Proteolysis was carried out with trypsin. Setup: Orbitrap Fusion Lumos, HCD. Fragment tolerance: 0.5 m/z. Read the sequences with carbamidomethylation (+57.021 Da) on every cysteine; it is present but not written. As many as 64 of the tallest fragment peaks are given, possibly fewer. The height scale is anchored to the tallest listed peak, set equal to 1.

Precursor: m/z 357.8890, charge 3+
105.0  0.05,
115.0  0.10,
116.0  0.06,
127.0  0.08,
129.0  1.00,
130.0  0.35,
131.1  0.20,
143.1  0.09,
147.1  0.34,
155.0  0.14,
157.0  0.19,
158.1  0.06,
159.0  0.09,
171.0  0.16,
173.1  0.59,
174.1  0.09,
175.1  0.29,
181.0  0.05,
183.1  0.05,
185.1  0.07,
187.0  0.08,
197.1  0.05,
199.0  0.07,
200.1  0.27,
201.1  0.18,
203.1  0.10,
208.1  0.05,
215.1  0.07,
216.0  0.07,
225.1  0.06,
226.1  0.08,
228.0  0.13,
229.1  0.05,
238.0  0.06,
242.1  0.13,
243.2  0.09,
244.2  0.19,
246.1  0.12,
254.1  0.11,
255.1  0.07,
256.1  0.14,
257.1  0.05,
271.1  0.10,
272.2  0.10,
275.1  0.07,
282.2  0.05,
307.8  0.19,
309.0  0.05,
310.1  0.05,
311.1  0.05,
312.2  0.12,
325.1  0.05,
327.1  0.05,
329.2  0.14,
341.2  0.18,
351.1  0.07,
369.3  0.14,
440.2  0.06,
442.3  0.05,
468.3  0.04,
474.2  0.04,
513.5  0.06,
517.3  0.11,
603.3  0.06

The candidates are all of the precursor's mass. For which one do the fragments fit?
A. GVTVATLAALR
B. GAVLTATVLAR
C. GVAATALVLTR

Candidate B: GAVLTATVLAR.

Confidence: strong
Also possible: KNAKEALAVK, very weak
Labelled peaks (first sequence): 175.1 (y1), 246.1 (y2), 129.0 (b2), 341.2 (b4), 442.3 (b5), 307.8 (b7++), 157.0 (y1-H2O), 200.1 (a3), 228.0 (b3 or y2-H2O)